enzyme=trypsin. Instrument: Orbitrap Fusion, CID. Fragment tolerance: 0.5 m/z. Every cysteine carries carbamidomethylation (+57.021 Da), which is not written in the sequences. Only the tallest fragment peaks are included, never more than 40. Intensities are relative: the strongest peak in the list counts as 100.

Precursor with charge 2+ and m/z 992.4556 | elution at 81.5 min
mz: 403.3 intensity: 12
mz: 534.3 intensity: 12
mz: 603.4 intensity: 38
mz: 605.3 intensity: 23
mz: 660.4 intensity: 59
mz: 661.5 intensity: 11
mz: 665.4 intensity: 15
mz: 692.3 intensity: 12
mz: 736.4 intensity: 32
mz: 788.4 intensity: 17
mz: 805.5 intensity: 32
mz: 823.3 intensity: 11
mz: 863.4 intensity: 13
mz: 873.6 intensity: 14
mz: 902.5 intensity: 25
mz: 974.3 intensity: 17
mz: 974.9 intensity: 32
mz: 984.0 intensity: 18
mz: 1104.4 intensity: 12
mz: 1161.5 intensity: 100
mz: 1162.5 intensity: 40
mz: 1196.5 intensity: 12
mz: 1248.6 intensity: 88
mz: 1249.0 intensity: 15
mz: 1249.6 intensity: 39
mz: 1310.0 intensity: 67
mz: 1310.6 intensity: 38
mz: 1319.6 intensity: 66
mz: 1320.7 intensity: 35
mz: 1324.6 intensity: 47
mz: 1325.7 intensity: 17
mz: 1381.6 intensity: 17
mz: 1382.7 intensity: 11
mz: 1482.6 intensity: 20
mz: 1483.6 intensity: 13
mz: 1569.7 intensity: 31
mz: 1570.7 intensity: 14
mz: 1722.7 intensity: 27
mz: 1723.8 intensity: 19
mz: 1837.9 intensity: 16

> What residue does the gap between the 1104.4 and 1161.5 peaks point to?
A gap of 57.1 fits glycine (G), residue mass 57.0.

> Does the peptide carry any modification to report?
No modifications to list.

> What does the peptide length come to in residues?
Residues: 19.

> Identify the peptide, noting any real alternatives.
VAMLSYASGDSNQGPMIDK [99%]

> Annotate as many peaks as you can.
| m/z | ion |
|---|---|
| 603.4 | y5 |
| 660.4 | y6 +G |
| 788.4 | y7 +Q |
| 902.5 | y8 +N |
| 1104.4 | y10 +DS |
| 1161.5 | y11 +G |
| 1248.6 | y12 +S |
| 1319.6 | y13 +A |
| 1482.6 | y14 +Y |
| 1569.7 | y15 +S |
| 665.4 | b6 |
| 736.4 | b7 +A |
| 823.3 | b8 +S |
| 1196.5 | b12 |
| 1324.6 | b13 +Q |
| 1381.6 | b14 +G |
| 1722.7 | b17 +PMI |
| 1837.9 | b18 +D |
| 863.4 | b9-NH3 |
| 661.5 | y6 isotope |
| 1162.5 | y11 isotope |
| 1320.7 | y13 isotope |
| 1325.7 | b13 isotope |
| 1382.7 | b14 isotope |
| 1483.6 | y14 isotope |
| 1570.7 | y15 isotope |
| 1723.8 | b17 isotope |

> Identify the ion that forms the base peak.
The ion at m/z 1161.5 is y11, corresponding to the last 11 residues (GDSNQGPMIDK), charge 1+.

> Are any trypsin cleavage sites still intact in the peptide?
No site was missed.

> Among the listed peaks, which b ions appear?
b6, b7, b8, b12, b13, b14, b17 and b18.